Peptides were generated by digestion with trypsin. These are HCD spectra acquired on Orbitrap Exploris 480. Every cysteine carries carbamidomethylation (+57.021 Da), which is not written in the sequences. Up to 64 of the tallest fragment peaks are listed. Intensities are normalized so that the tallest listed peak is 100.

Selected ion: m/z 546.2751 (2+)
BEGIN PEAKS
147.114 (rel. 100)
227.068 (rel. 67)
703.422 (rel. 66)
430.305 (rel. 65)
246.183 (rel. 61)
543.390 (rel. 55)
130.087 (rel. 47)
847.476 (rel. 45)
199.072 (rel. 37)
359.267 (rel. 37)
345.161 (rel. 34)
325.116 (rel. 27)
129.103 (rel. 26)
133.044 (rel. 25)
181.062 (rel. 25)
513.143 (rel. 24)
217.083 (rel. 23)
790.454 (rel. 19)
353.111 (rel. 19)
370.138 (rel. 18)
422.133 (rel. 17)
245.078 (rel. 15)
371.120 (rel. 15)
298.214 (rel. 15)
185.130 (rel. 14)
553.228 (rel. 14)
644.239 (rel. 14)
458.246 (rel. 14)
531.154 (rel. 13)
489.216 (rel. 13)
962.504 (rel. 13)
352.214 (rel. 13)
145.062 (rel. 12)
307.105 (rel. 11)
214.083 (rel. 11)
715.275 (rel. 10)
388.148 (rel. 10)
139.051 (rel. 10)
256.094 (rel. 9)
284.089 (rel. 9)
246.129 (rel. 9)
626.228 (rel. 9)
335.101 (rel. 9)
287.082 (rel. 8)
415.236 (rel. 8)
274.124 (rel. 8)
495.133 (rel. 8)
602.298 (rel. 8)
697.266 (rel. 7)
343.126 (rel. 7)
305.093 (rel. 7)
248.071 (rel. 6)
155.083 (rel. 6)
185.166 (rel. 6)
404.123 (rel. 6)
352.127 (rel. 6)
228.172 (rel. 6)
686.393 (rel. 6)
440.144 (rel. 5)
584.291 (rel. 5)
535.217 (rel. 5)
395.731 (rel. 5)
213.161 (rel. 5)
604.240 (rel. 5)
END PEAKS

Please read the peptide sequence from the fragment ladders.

The precursor is at m/z 546.2751, its charge is 2+, and its neutral mass is 1090.536 Da.

For the y series, read from the C-terminus and start from water plus a proton (19.018):
y1 147.114: +128.096 = K
y2 246.183: +99.069 = V
y3 359.267: +113.084 = L/I
y4 430.305: +71.038 = A
y5 543.390: +113.085 = L/I
y6 703.422: +160.032 = C(+57.02)
y7 790.454: +87.032 = S
y8 847.476: +57.022 = G
y9 962.504: +115.028 = D
Step from the last y ion to MH+: 129.04 = E

Sequence matched: EDGSCLALVK (theoretical mass 1090.533 Da). The ladders do not distinguish L from I.

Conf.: very high, 99%
Fragment assignments: 129.10 y1-H2O; 130.09 y1-NH3; 133.04 imm. C(cam); 145.06 int. GS; 147.11 y1; 185.13 int. LA; 185.17 int. LV-CO; 213.16 int. LV; 217.08 a2; 227.07 b2-H2O; 228.17 y2-H2O; 245.08 b2; 246.13 int. CL-CO; 246.18 y2; 248.07 int. SC; 274.12 int. CL; 284.09 b3-H2O; 287.08 int. GSC-H2O; 298.21 int. LAL; 305.09 int. GSC; 345.16 int. CLA; 352.21 y6++; 359.27 y3; 371.12 b4-H2O; 395.73 y7++; 415.24 y8-H2O++; 430.31 y4; 458.25 int. CLAL; 531.15 b5-H2O; 543.39 y5; 644.24 b6-H2O; 686.39 y6-NH3; 703.42 y6; 715.28 b7-H2O; 790.45 y7; 847.48 y8; 962.50 y9